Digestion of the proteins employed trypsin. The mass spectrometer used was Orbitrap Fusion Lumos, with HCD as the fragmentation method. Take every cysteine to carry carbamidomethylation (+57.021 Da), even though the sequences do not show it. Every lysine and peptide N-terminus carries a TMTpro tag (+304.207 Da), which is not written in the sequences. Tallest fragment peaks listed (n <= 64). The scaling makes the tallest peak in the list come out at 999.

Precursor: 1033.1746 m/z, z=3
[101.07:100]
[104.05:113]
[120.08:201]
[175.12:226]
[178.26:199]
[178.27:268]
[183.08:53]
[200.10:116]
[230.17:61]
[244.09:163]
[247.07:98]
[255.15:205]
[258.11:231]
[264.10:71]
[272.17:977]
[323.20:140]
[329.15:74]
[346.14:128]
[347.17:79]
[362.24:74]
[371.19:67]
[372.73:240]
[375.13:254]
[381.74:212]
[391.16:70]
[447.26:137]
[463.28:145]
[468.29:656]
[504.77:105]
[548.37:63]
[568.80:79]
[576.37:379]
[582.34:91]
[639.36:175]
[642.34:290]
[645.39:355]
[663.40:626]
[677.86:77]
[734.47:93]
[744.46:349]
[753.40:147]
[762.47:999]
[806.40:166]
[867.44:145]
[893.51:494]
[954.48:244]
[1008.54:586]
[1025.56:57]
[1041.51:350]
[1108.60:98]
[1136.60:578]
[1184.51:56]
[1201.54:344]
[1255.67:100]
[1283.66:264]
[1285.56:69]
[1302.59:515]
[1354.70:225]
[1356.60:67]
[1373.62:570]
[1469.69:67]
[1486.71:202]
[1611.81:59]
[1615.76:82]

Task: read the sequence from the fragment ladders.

The uncharged mass of the precursor at m/z 1033.1746 (3+) is 3096.502 Da.

With water plus a proton (19.018) as the starting point, the y ladder from the C-terminus reads:
y1 175.12: +156.10 = R
y2 272.17: +97.05 = P
y4 468.29: +196.12 = possibly P + V
y5 582.34: +114.05 = N
y6 639.36: +57.02 = G
y7 753.40: +114.04 = N
y8 867.44: +114.04 = N
y9 954.48: +87.04 = S
y10 1041.51: +87.03 = S
y11 1201.54: +160.03 = C(+57.02)
y12 1302.59: +101.05 = T
y13 1373.62: +71.03 = A
y14 1486.71: +113.09 = L/I
y15 1615.76: +129.05 = E
Taking the last y ion from MH+ leaves 1481.75 = unidentified residues

Start at 1.007 (a proton) and follow the b series from the N-terminus:
b1 362.24: +361.23 = G with the terminal +304.21
b2 463.28: +101.04 = T
b3 576.37: +113.09 = L/I
b4 663.40: +87.03 = S
b5 762.47: +99.07 = V
b6 893.51: +131.04 = M
b7 1008.54: +115.03 = D
b8 1136.60: +128.06 = Q
b9 1283.66: +147.06 = F
b10 1354.70: +71.04 = A
b12 1611.81: +257.11 = possibly A + W, or E + Q

Joining the ladders at b 1354.70 and y 1615.76: 128.06 = Q

Result: GTLSVMDQFAQELATCSSNNGN<gap 196.12>PR, incomplete where a mass is shown. L = Leu or Ile.

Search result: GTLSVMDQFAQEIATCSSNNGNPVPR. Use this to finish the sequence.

196.12 Da is PV, whose residues add up to 196.121.
Total: 3096.493 Da calculated, 3096.502 Da from the precursor.

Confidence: 0.99
What each peak is: 762.47 is b5, 272.17 is y2, 468.29 is y4, 663.40 is b4, 1008.54 is b7, 1136.60 is b8, 1373.62 is y13, 1302.59 is y12, 893.51 is b6, 576.37 is b3, 645.39 is b4-H2O, 1041.51 is y10, 744.46 is b5-H2O, 1201.54 is y11, 1283.66 is b9, 375.13 is internal MDQ, 954.48 is y9, 258.11 is internal QE, 175.12 is y1, 1354.70 is b10, 255.15 is y2-NH3, 1486.71 is y14, 120.08 is F immonium, 639.36 is y6, 244.09 is internal DQ, 753.40 is y7, 867.44 is y8, 463.28 is b2, 346.14 is internal VMD, 200.10 is internal AQ, 104.05 is M immonium, 1255.67 is a9, 101.07 is Q immonium, 247.07 is internal MD, 1108.60 is a8, 734.47 is a5, 582.34 is y5, 1615.76 is y15, 347.17 is internal QFA, 329.15 is internal AQE, 362.24 is b1, 391.16 is internal DQF, 1285.56 is y12-NH3, 371.19 is internal QEI, 1356.60 is y13-NH3, 1469.69 is y14-NH3, 548.37 is a3, 1611.81 is b12, 1184.51 is y11-NH3